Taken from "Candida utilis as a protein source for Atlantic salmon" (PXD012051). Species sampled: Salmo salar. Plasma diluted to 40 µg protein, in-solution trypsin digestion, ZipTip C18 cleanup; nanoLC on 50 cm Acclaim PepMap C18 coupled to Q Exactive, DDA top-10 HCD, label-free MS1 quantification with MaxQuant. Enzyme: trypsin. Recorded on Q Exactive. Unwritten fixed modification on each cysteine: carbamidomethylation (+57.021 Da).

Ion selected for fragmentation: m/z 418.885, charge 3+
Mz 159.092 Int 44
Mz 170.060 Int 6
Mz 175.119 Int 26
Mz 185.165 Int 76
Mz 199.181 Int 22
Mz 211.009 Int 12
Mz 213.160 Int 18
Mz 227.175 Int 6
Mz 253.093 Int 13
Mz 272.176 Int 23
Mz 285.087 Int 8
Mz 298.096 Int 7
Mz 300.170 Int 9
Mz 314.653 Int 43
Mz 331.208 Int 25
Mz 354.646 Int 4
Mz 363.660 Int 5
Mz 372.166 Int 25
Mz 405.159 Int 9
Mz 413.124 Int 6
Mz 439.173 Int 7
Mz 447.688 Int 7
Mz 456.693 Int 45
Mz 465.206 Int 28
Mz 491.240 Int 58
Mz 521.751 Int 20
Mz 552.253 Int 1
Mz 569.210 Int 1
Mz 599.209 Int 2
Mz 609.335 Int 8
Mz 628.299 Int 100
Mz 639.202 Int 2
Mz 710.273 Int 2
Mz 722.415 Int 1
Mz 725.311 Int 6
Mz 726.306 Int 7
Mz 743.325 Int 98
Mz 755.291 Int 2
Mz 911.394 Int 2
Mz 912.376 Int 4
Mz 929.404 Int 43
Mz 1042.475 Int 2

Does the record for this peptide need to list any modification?
Negative.

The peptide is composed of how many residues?
The peptide has 10 residues.

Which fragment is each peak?
175.119 is y1 | 331.208 is y3 | 491.240 is y4 | 628.299 is y5 | 314.653 is y5^2+ | 743.325 is y6 | 372.166 is y6^2+ | 929.404 is y7 | 465.206 is y7^2+ | 521.751 is y8^2+ | 213.160 is b2 | 725.311 is y6-18 | 911.394 is y7-18 | 912.376 is y7-17 | 456.693 is y7-17^2+ | 609.335 is b5-18 | 185.165 is a2 | 199.181 is LL-28 internal | 227.175 is LL internal | 253.093 is DH internal | 272.176 is LW-28 internal | 298.096 is HC internal | 300.170 is LW internal | 413.124 is DHC internal | 439.173 is WDH internal | 552.253 is LWDH internal | 159.092 is Imm-W

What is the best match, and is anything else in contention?
  VLLWDHCGVR (very high)

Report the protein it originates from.
trypsin (habp2, A0A1S3N3C0), residues 270 to 279.

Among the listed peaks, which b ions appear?
b2.

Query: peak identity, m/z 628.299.
It is y5 at m/z 628.299: the last 5 residues (HCGVR), charge 1+.

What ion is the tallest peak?
For m/z 628.299, the assignment is y5: the last 5 residues (HCGVR), charge 1+.